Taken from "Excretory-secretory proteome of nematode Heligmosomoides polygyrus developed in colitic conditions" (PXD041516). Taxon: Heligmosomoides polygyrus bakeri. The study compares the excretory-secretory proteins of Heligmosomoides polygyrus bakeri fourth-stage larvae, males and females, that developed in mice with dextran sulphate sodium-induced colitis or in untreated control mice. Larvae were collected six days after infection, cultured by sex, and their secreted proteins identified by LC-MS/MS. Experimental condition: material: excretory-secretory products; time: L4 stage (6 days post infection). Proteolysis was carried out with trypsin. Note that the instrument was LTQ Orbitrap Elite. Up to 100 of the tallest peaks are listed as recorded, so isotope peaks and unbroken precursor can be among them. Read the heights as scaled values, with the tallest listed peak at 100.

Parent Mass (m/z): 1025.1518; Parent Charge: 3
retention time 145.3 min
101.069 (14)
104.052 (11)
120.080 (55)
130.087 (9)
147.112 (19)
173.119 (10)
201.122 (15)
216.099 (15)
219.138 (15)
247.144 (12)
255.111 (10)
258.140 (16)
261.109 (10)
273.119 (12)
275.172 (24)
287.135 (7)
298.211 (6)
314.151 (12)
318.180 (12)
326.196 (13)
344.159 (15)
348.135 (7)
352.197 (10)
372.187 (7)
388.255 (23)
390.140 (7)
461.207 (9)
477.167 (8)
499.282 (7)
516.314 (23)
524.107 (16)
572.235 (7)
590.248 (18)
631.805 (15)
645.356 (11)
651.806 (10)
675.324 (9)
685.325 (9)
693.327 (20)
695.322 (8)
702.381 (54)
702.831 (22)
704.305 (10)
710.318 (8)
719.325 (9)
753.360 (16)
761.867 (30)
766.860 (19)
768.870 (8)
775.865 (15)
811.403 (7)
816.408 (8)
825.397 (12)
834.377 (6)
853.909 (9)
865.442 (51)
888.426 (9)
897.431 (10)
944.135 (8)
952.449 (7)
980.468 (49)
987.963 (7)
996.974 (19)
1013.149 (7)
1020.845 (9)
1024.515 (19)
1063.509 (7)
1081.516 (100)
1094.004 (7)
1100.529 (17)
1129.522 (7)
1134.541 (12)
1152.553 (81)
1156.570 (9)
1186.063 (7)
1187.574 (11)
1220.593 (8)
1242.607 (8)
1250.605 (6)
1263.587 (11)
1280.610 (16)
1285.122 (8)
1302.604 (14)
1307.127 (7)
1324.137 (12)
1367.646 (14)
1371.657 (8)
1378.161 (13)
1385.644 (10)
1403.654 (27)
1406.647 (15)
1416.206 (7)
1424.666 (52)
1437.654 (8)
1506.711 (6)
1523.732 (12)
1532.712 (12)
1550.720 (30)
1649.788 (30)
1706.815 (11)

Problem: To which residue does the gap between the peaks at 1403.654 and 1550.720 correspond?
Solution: The distance between the peaks is 147.066, which fits the residue mass of phenylalanine (F), 147.068.

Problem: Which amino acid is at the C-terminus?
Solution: Lysine, K.

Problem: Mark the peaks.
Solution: 104.05 [imm M]; 120.08 [imm F]; 130.09 [y1-NH3]; 147.11 [y1]; 201.12 [b2]; 216.10 [int. SQ]; 247.14 [int. FV]; 255.11 [int. GSQ-H2O]; 273.12 [int. GSQ]; 275.17 [y2]; 287.14 [int. SQA]; 298.21 [int. IIA]; 314.15 [b3-H2O]; 344.16 [int. GSQA]; 372.19 [int. VGSQ]; 388.26 [y3]; 461.21 [b4]; 477.17 [int. SMEE]; 499.28 [y4-NH3]; 516.31 [y4]; 572.24 [b5-H2O]; 590.25 [b5]; 631.81 [y11-H2O 2+]; 645.36 [y5]; 651.81 [b11 2+]; 675.32 [y12-H2O 2+]; 685.33 [b6-H2O]; 693.33 [b12-H2O 2+]; 702.38 [y6]; 753.36 [y14-H2O 2+]; 766.86 [b13-H2O 2+]; 775.87 [b13 2+]; 825.40 [b14 2+]; 853.91 [b15 2+]; 865.44 [y7]; 888.43 [b16-H2O 2+]; 897.43 [b16 2+]; 952.45 [b17-H2O 2+]; 980.47 [y8]; 987.96 [b18-H2O 2+]; 996.97 [b18 2+]; 1063.51 [y9-H2O]; 1081.52 [y9]; 1094.00 [y19 2+]; 1129.52 [y20 2+]; 1134.54 [y10-H2O]; 1152.55 [y10]; 1186.06 [y21 2+]; 1187.57 [b10]; 1242.61 [y22 2+]; 1263.59 [y11-NH3]; 1280.61 [y11]; 1302.60 [b11]; 1307.13 [y23 2+]; 1367.65 [y12]; 1371.66 [y24 2+]; 1385.64 [b12-H2O]; 1403.65 [b12]; 1406.65 [y13-H2O]; 1424.67 [y13]; 1506.71 [y14-NH3]; 1523.73 [y14]; 1532.71 [b13-H2O]; 1550.72 [b13]; 1649.79 [b14]; 1706.82 [b15]

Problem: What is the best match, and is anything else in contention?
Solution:
* LSMEEIIAHYDTFVGSQATDYGEQLQK, 0.99